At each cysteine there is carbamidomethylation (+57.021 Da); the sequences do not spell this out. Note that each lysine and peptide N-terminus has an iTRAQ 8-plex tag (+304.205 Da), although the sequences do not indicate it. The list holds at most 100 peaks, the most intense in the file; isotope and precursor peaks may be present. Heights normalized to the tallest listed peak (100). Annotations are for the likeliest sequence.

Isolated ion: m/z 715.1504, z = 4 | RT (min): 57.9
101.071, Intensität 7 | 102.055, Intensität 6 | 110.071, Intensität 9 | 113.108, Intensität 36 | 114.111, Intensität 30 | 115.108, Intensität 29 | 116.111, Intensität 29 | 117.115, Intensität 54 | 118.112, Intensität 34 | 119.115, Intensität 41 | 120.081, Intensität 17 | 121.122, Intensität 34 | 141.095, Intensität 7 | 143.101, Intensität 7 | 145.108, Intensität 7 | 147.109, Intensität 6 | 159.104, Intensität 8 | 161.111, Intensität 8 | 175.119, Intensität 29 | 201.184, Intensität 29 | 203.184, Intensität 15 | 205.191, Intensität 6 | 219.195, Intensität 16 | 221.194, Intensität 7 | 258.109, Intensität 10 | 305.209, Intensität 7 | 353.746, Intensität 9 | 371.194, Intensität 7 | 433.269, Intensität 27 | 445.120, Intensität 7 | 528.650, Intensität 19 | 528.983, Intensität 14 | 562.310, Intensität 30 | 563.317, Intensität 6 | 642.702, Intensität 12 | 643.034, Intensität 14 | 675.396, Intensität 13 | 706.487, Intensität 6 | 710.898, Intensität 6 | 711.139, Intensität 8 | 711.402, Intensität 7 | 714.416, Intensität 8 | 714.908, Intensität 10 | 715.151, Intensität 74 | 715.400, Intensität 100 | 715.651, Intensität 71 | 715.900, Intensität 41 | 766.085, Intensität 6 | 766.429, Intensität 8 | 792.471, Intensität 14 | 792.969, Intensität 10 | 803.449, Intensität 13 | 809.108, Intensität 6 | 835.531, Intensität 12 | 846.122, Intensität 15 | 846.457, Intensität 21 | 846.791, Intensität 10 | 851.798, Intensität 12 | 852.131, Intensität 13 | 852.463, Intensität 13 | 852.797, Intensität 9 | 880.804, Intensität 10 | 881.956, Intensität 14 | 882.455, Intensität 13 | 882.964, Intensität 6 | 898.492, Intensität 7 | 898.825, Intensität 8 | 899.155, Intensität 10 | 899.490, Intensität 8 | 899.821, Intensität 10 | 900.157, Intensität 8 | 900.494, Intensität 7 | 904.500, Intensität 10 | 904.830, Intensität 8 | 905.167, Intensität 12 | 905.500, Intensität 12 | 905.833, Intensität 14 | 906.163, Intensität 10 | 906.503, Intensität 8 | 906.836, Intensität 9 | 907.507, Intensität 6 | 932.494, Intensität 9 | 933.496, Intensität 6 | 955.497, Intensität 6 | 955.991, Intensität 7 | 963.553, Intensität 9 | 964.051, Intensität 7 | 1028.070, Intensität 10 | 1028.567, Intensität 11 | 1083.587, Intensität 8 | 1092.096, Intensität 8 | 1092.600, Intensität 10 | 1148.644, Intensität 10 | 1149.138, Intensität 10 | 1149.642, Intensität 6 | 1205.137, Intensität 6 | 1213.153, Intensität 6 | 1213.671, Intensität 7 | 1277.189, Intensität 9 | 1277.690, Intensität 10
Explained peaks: immonium Q (101.071), immonium E (102.055), tag reporter (113.108), tag reporter (114.111), tag reporter (115.108), tag reporter (116.111), tag reporter (117.115), tag reporter (118.112), tag reporter (119.115), tag reporter (121.122), y1 (175.119), internal QE (258.109), intact tag (305.209), y3++ (353.746), internal ELQ (371.194), b1 (433.269), y10+++ (528.650), y10+++ 13C (528.983), b2 (562.310), b2 13C (563.317), y13+++ (642.702), y13+++ 13C (643.034), b3 (675.396), y3 (706.487), precursor-NH3++++ (710.898), precursor-NH3++++ 13C (711.139), precursor++++ (715.151), precursor++++ 13C (715.400), precursor++++ 13C2 (715.651), precursor++++ 13C3 (715.900), y16+++ (766.085), y16+++ 13C (766.429), y10++ (792.471), y10++ 13C (792.969), b4 (803.449), y17+++ (809.108), y4 (835.531), b12++ (881.956), b12++ 13C (882.455), b12++ 13C2 (882.964), y12-NH3++ (898.492), a5 (904.500), b5 (932.494), b5 13C (933.496), b13++ (955.497), b13++ 13C (955.991), y13++ (963.553), y13++ 13C (964.051), y14++ (1028.070), y14++ 13C (1028.567), y15-NH3++ (1083.587), y15++ (1092.096), y15++ 13C (1092.600), y16++ (1148.644), y16++ 13C (1149.138), y16++ 13C2 (1149.642), y17++ (1213.153), y17++ 13C (1213.671)
Possible peptides:
#1 QELQELNDRFANFIEKVR | 0.99
Molecular formula: C113[13C]14H205N35[15N]2O37 | Theoretical neutral mass: 2856.5707 Da | Error: +0.6 ppm | Cleavages seen: 11 of 17 | Neutral mass: 2856.572 Da | Residues the ladder does not order: L6-D8, R9-N12, K16-V17

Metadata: Sample origin: Rattus rattus. Peptides were produced with trypsin as the protease. Precursors were fragmented using HCD; instrument: LTQ Orbitrap Velos.